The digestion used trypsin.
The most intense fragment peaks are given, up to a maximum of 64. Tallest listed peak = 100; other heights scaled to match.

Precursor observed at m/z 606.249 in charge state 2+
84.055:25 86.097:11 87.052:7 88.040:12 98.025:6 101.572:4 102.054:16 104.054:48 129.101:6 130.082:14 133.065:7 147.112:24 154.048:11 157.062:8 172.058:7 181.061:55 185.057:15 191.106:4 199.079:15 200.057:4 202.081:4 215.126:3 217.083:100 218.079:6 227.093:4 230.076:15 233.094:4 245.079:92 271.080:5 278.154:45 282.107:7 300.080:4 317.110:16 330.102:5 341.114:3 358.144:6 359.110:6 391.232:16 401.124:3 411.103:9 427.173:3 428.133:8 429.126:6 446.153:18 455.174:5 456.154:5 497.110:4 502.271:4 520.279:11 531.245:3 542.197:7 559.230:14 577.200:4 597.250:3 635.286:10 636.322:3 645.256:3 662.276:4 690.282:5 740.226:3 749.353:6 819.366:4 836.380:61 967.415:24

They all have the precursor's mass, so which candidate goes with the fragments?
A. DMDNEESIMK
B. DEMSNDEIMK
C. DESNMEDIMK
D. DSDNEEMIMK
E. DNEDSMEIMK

B, i.e. DEMSNDEIMK.

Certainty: 99%
Peak labels:
86.097  imm. L/I
87.052  imm. N
88.040  a1
102.054  imm. E
104.054  imm. M
129.101  y1-H2O
130.082  y1-NH3
147.112  y1
202.081  int SN
217.083  a2
230.076  int ND
245.079  b2
278.154  y2
317.110  int SND
391.232  y3
446.153  int SNDE
502.271  y4-H2O
520.279  y4
577.200  b5
597.250  p-H2O++
635.286  y5
749.353  y6
819.366  y7-NH3
836.380  y7
967.415  y8